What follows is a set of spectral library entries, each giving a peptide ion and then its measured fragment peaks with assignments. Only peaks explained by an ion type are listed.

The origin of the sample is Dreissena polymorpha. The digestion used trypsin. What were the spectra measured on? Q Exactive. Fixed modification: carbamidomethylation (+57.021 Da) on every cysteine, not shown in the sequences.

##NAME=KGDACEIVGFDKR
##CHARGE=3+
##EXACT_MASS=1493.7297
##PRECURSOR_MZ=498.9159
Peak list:
[120.08,0.54](F immonium)  [133.04,0.09](C(cam) immonium)
[143.60,0.06](y2-NH3++)  [157.11,0.06](y1-H2O)
[175.12,0.84](y1)  [290.08,0.05](internal-CE)
[303.21,1.00](y2)  [311.67,0.17](y5++)
[361.20,0.05](y6++)  [372.19,0.07](b4)
[418.24,0.08](y3)  [532.22,0.20](b5)
[622.33,0.83](y5)  [633.27,0.08](a6)
[644.23,0.09](b6-NH3)  [661.26,0.67](b6)
[721.40,0.56](y6)  [746.35,0.08](a7)
[774.34,0.25](b7)  [834.48,0.06](y7)
Confidence in the match: very strong, 99%

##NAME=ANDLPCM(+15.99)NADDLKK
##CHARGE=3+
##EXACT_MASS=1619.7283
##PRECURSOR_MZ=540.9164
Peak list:
[129.10,1.00](y1-H2O)  [130.09,0.17](y1-NH3)
[147.11,0.27](y1)  [158.09,0.07](a2)
[169.06,0.17](b2-NH3)  [186.09,0.31](b2)
[257.20,0.04](y2-H2O)  [275.21,0.13](y2)
[284.09,0.18](b3-NH3)  [301.11,0.45](b3)
[343.16,0.07](internal-NDL)  [388.29,0.15](y3)
[405.12,0.04](internal-PCM(+15.99))  [503.32,0.10](y4)
[519.17,0.03](internal-PCM(+15.99)N)  [555.75,0.13](y9++)
[572.28,0.22](y10-CH4SO++)  [590.20,0.07](internal-PCM(+15.99)NA)
[595.76,0.03](y10-NH3++)  [604.28,0.51](y10++)
[618.34,0.10](y5)  [689.37,0.09](y6)
[705.23,0.04](internal-PCM(+15.99)NAD)  [803.42,0.16](y7)
[950.45,0.09](y8)  [1046.49,0.14](y9-CH4SO)
[1110.49,0.09](y9)  [1143.54,0.10](y10-CH4SO)
[1207.55,0.10](y10)
Confidence in the match: very strong, 99%

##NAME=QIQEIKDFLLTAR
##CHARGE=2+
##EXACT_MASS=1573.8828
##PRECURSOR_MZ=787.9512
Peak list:
[120.08,0.40](F immonium)  [158.09,0.08](y1-NH3)
[175.12,0.32](y1)  [187.14,0.31](internal-LT-CO)
[197.13,0.43](internal-LT-H2O)  [214.16,0.62](a2)
[215.14,0.24](internal-LT)  [224.14,0.21](b2-H2O)
[225.12,0.17](b2-NH3)  [242.15,0.25](b2)
[242.19,0.11](internal-IK)  [246.16,0.08](y2)
[258.11,0.38](internal-QE)  [347.21,0.16](y3)
[352.20,0.16](b3-H2O)  [353.18,0.49](b3-NH3)
[370.21,0.15](b3)  [371.19,0.12](internal-IQE)
[460.29,0.17](y4)  [481.24,0.18](b4-H2O)
[482.22,0.21](b4-NH3)  [499.25,0.17](b4)
[504.28,0.09](internal-IKDF)  [573.38,0.13](y5)
[595.31,0.08](b5-NH3)  [658.37,0.19](y11-H2O++)
[658.87,0.24](y11-NH3++)  [667.38,0.11](y11++)
[720.44,0.53](y6)  [778.94,0.48](p-H2O++)
[779.44,0.95](p-NH3++)  [835.47,0.73](y7)
[963.56,1.00](y8)  [1076.65,0.52](y9)
[1205.69,0.50](y10)  [1316.73,0.19](y11-NH3)
[1333.75,0.52](y11)
Confidence in the match: very strong, 99%

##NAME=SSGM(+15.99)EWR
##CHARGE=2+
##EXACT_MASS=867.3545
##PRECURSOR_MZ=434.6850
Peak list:
[84.04,0.54](E-H2O immonium)  [102.06,0.77](E immonium)
[112.09,0.22](R-NH3 immonium)  [147.08,0.66](a2)
[157.06,0.14](b2-H2O)  [158.09,0.17](y1-NH3)
[175.07,0.26](b2)  [175.12,1.00](y1)
[214.08,0.16](b3-H2O)  [361.20,0.52](y2)
[472.23,0.11](y3-H2O)  [490.24,0.37](y3)
[573.27,0.16](y4-CH4SO)  [630.30,0.59](y5-CH4SO)
[694.29,0.15](y5)  [717.33,0.12](y6-CH4SO)
Confidence in the match: very strong, 99%